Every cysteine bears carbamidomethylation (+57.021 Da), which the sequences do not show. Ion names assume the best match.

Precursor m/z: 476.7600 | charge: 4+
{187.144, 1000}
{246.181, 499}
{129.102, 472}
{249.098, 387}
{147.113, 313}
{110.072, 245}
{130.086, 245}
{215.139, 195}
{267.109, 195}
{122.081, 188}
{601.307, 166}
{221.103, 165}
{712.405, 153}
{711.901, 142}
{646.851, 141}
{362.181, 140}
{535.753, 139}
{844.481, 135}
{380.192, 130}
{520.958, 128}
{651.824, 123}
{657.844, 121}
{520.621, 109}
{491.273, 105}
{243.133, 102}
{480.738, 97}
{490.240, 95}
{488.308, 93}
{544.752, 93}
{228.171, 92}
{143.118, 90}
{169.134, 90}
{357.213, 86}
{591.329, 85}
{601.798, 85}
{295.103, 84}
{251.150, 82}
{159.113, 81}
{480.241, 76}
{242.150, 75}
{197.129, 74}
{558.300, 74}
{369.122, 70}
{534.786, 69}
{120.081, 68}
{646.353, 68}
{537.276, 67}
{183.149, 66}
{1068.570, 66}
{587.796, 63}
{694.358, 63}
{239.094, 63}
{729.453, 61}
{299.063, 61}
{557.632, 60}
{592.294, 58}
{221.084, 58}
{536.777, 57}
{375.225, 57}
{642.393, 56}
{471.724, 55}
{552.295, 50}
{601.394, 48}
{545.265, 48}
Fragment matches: 147.113 y1 +K | 246.181 y2 +V | 375.225 y3 +E | 488.308 y4 +L | 601.394 y5 +L | 729.453 y6 +Q | 844.481 y7 +D | 491.273 y8^2 +H | 1068.570 y9 +S | 534.786 y9^2 | 591.329 y10^2 +L | 711.901 y12^2 +LQ | 520.621 y13^3 +H | 215.139 b2 +TL | 587.796 b10^2 | 651.824 b11^2 +Q | 129.102 y1-H2O | 130.086 y1-NH3 | 228.171 y2-H2O | 357.213 y3-H2O | 646.353 y11-H2O^2 | 646.851 y11-NH3^2 | 197.129 b2-H2O | 187.144 a2 | 242.150 internal-LQ | 243.133 internal-LE | 249.098 internal-EH-H2O | 251.150 internal-HL | 267.109 internal-EH | 362.181 internal-LEH-H2O | 380.192 internal-LEH | 110.072 imm. H | 520.958 y13^3 M+1 | 712.405 y12^2 M+1
Peptide: TLEHLQLSHDQLLEVK with an M+1 precursor
Confidence: medium
Could also be: TLEHLQ(deam)LSHDQLLEVK - very low
Organism: Homo sapiens; Neutral mass: 1903.011 Da (M+1 peak)

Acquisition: Sample origin: Homo sapiens. The enzyme used for digestion was trypsin. Method used for fragmentation: HCD.